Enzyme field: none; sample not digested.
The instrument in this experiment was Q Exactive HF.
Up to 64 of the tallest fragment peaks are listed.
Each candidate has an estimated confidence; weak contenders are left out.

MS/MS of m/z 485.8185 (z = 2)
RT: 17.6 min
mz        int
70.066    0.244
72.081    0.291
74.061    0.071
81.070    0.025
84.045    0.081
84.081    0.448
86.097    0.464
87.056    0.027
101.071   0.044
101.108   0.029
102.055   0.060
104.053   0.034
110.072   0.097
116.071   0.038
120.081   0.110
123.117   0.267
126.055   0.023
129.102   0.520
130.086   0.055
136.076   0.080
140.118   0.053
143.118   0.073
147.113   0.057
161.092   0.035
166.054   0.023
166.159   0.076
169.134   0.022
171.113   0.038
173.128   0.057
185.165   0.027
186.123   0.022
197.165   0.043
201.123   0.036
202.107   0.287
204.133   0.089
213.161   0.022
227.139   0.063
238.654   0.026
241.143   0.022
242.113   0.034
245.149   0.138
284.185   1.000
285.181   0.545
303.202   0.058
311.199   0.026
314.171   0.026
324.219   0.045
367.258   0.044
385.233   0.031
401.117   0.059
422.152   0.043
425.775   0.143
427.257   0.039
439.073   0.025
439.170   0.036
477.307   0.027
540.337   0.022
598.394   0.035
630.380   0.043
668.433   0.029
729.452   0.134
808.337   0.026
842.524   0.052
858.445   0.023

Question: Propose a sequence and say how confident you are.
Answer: KIVDVIVGK, very high

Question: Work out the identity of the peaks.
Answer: 129.10 y1-H2O; 86.10 imm L/I; 84.08 imm K-NH3; 72.08 imm V; 729.45 y7; 204.13 y2; 303.20 y3; 147.11 y1; 130.09 y1-NH3; 842.52 y8; 630.38 y6; 101.11 a1; 668.43 b6; 477.31 prec-NH3++; 186.12 y2-H2O

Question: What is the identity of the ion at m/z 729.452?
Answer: mz=729.452; ion=y7; description=the last 7 residues (VDVIVGK), charge 1+

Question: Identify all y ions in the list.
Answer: y1, y2, y3, y6, y7 and y8.

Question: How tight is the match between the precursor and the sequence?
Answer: Calc. m/z 485.8184, error +0.2 ppm.